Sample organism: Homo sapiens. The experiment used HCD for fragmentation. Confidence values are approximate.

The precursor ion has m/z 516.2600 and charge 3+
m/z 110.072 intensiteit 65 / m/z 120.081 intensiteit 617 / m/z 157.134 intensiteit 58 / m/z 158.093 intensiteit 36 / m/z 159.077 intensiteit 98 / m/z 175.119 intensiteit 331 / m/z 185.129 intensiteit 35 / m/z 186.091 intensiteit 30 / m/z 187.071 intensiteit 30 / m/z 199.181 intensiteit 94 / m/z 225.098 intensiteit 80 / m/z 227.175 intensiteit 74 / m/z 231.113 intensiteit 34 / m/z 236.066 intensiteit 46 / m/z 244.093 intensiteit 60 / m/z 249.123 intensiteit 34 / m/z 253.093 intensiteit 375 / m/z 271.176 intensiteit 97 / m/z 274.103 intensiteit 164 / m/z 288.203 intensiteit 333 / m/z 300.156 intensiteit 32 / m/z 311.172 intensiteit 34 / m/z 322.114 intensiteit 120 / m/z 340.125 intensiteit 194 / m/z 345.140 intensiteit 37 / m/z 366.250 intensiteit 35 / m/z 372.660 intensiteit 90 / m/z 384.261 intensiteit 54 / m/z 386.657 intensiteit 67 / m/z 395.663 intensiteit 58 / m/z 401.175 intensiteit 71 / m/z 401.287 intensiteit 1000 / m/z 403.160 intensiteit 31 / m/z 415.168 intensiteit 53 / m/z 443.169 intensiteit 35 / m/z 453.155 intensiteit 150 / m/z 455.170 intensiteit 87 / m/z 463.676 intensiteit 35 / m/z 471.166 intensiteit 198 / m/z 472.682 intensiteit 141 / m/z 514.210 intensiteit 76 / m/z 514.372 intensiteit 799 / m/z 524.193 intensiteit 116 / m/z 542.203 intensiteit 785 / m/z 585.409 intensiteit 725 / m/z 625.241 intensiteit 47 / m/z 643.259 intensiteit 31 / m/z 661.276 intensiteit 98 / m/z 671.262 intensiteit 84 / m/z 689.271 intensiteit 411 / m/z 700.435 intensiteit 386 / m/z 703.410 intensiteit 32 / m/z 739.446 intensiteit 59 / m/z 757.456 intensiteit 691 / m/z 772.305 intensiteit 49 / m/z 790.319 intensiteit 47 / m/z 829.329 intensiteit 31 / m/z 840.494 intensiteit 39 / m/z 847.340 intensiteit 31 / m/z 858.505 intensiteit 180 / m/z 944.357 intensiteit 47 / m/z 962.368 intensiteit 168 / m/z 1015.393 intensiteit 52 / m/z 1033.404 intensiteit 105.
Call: DHSMAFTGDALLIR
Match probability: 99%
Lower-ranked matches: none
Modifications: none
Elemental formula: C67H107N19O21S
Theoretical neutral mass: 1545.7610 Da
Protein: Persulfide dioxygenase ETHE1, mitochondrial (ETHE1, O95571)
Position in protein: 146-159
Species: Homo sapiens
Measured neutral mass: 1545.758 Da
Stretches of unproven order: D1-H2
Peak assignments: imm(H) (110.072), imm(F) (120.081), int. AL-CO (157.134), y1-NH3 (158.093), int. TG (159.077), y1 (175.119), int. AL (185.129), int. DA (187.071), int. LL-CO (199.181), a2 (225.098), int. LL (227.175), int. FT-H2O (231.113), int. GDA (244.093), int. FT (249.123), b2 (253.093), y2-NH3 (271.176), int. TGD (274.103), y2 (288.203), int. DAL (300.156), b3-H2O (322.114), b3 (340.125), b6^2 (345.140), y3-NH3 (384.261), b7-H2O^2 (386.657), b7^2 (395.663), y3 (401.287), b8-H2O^2 (415.168), a4 (443.169), b4-H2O (453.155), b4 (471.166), b9-H2O^2 (472.682), a5 (514.210), y4 (514.372), b5-H2O (524.193), b5 (542.203), y5 (585.409), a6 (661.276), b6-H2O (671.262), b6 (689.271), y6 (700.435), y7-H2O (739.446), y7 (757.456), b7-H2O (772.305), b7 (790.319), b8-H2O (829.329), y8-H2O (840.494), b8 (847.340), y8 (858.505), b9-H2O (944.357), b9 (962.368), b10-H2O (1015.393), b10 (1033.404)